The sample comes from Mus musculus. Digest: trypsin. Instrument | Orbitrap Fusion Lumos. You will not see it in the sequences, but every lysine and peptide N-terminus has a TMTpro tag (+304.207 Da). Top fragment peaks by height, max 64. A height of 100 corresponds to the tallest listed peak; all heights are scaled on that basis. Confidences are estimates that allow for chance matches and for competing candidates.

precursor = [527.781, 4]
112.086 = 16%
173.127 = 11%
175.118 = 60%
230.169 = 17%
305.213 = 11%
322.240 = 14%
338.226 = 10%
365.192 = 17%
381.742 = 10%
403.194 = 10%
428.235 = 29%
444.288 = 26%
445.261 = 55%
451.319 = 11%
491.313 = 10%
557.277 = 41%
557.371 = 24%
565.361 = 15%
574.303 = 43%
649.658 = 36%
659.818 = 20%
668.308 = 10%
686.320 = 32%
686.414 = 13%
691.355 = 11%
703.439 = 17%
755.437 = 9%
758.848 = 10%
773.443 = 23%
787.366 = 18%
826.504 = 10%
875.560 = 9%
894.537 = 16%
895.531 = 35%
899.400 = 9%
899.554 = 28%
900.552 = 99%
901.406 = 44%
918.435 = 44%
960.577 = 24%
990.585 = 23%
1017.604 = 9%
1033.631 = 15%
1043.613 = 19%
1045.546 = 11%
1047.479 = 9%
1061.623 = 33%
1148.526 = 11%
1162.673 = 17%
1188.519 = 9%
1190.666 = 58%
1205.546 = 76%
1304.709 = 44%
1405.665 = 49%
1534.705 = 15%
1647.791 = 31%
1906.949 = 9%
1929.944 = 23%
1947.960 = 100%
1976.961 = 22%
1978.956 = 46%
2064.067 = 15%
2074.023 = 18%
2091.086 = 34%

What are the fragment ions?
175.118 y1 | 445.261 y3 | 574.303 y4 | 918.435 y7 | 1047.479 y8 | 1148.526 y9 | 1205.546 y10 | 659.818 y11(2+) | 1405.665 y12 | 1534.705 y13 | 1647.791 y14 | 703.439 b3 | 960.577 b6 | 1061.623 b7 | 1190.666 b8 | 1304.709 b9 | 428.235 y3-17 | 557.277 y4-17 | 686.320 y5-17 | 787.366 y6-17 | 901.406 y7-17 | 1188.519 y10-17 | 758.848 y13-18(2+) | 557.371 b2-17 | 686.414 b3-17 | 773.443 b4-17 | 1043.613 b7-18 | 1033.631 a7 | 1162.673 a8 | 112.086 Imm-R-17 | 305.213 tag ion

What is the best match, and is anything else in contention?
RLQ[Deamidated]SIGTENTEENRR
Estimated probability: 98%

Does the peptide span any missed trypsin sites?
Missed cleavage count: 2; located after R1 and R14.

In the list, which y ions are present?
y1, y3, y4, y7, y8, y9, y10, y11, y12, y13 and y14.

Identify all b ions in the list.
b3, b6, b7, b8 and b9.

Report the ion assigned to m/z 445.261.
The signal at m/z 445.261 corresponds to y3, namely the last 3 residues (NRR), charge 1+.